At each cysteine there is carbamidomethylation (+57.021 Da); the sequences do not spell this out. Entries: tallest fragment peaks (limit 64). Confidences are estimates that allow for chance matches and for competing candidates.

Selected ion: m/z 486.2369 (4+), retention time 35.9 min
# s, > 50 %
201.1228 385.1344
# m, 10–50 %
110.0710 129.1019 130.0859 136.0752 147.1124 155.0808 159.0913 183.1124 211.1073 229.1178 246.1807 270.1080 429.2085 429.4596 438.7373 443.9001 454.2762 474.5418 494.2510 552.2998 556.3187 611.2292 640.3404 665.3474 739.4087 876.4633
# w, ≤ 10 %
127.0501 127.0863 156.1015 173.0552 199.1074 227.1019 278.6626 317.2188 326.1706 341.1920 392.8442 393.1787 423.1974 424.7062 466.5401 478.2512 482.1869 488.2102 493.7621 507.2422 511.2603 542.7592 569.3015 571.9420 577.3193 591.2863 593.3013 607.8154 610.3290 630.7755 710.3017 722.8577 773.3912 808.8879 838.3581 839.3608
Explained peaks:
imm. H	110.07
int(PG-CO)	127.09
y1-H2O	129.10
y1-NH3	130.09
y1	147.11
int(PG)	155.08
int(GD)	173.06
int(PE-CO)	199.11
a2	201.12
b2-H2O	211.11
int(PE)	227.10
b2	229.12
y2	246.18
int(PGD)	270.11
y3	317.22
b3	326.17
int(PGDD)	385.13
int(HVAD)	423.20
y16^4	429.21
y16^4 iso1	429.46
y8^2	438.74
y12^3	443.90
y4	454.28
int(PGDDP)	482.19
y9-H2O^2	493.76
y9-NH3^2	494.25
y10^2	552.30
y5	569.30
y16^3	571.94
int(PEVQH)	591.29
y11-H2O^2	607.82
int(PGDDPE)	611.23
y6	640.34
y12^2	665.35
b7	710.30
y13^2	722.86
y7	739.41
y15^2	808.89
y8	876.46
Assignment: EVPGDDPEVQHVADHAVK
P(correct): 99%
Lower-ranked matches: none
Modified residues: none; Formula: C83H128N24O30; Calculated monoisotopic mass: 1940.9228 Da; Precursor mass error: -2.2 ppm; Matched intensity: 73%; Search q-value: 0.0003; Observed mass: 1940.918 Da; Residues whose order the peaks leave open: E1-V2, G4-D5, V9-Q10

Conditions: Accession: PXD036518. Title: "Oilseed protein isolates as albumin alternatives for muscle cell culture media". Alkaline extraction (pH 12.5), acid precipitation (pH 4.5), resolubilization at pH 7.2, 3 kDa ultrafiltration; DTT/IAA, S-trap trypsin digestion; nanoLC C18 100-min gradient, Orbitrap Exploris 480 DDA. Experimental condition: organism: Brassica napus; material: rapeseed protein isolate; extract: alkaline extraction, acid precipitation, soluble at pH 7.2, ultrafiltration 3 kDa. Digestion enzyme: trypsin. The instrument in this experiment was Orbitrap Exploris 480; ions were fragmented by HCD.